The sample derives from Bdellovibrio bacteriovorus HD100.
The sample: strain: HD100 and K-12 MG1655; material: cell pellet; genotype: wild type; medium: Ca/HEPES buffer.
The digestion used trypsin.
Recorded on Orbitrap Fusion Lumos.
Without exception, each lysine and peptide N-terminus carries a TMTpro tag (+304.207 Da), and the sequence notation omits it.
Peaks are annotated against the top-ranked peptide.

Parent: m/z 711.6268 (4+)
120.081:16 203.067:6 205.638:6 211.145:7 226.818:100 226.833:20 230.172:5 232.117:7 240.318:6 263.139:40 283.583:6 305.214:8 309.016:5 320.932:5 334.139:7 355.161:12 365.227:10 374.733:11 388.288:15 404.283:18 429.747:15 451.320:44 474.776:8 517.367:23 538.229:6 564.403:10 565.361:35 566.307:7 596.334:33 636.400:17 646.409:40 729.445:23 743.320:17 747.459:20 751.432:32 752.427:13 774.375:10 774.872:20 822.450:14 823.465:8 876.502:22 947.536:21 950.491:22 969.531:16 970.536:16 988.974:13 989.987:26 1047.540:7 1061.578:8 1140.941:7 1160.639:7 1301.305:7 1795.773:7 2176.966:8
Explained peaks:
451.320,y1
565.361,y2
636.400,y3
751.432,y4
969.531,y6
404.283,b1
517.367,b2
646.409,b3
747.459,b4
876.502,b5
947.536,b6
1061.578,b7
729.445,b4-18
334.139,internal FAD
120.081,immonium F
305.214,whole tag
970.536,y6 isotope
Peptide call: VLETEANSSTDNPLVFADANK, very high
Theoretical neutral mass: 2842.4846 Da
Precursor error: -2.3 ppm
Protein's organism: Bdellovibrio bacteriovorus
Measured neutral mass: 2842.478 Da
Stretches of unproven order: S8-V15, F16-A17